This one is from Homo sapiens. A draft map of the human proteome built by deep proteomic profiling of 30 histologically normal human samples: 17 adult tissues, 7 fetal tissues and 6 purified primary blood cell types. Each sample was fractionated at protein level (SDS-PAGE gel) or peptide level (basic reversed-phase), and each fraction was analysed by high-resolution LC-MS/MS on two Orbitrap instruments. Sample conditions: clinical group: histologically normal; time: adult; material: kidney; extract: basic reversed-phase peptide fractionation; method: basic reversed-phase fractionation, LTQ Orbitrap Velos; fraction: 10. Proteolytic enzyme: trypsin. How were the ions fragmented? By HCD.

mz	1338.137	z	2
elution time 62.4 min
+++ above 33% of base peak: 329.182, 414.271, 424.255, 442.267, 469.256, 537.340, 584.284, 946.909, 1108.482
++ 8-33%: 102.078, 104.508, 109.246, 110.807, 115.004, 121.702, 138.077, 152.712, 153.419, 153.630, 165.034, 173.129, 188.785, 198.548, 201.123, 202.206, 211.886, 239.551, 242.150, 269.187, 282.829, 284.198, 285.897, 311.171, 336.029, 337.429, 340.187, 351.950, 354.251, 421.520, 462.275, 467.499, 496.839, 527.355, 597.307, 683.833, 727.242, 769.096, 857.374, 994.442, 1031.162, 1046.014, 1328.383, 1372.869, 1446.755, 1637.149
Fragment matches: 469.256 = y_3, 584.284 = y_4, 857.374 = y_7, 994.442 = y_8, 1108.482 = y_9, 946.909 = y_17^2, 201.123 = b_2, 329.182 = b_4, 442.267 = b_5, 311.171 = b_4-H2O, 424.255 = b_5-H2O, 537.340 = b_6-H2O, 173.129 = a_2, 414.271 = a_5, 242.150 = int. AGI, 284.198 = int. GII, 340.187 = int. EPI
Proposed peptide: TVAGIIVEPIQ[+0.9840]SEGGDNHASDDFFR
Assignment confidence: fairly high, 85%
Alternatives: none in contention
Molecular formula: C116H175N31O42
Calculated monoisotopic mass: 2674.2511 Da
Bond coverage: 9 of 24
Protein: 4-aminobutyrate aminotransferase, mitochondrial (ABAT, P80404)
Location: 286-310
Taxon: Homo sapiens
Neutral mass: 2674.259 Da
Residues whose order the peaks leave open: T1-V2, A3-G4, I6-E8, P9-D16, A19-D21, F23-R25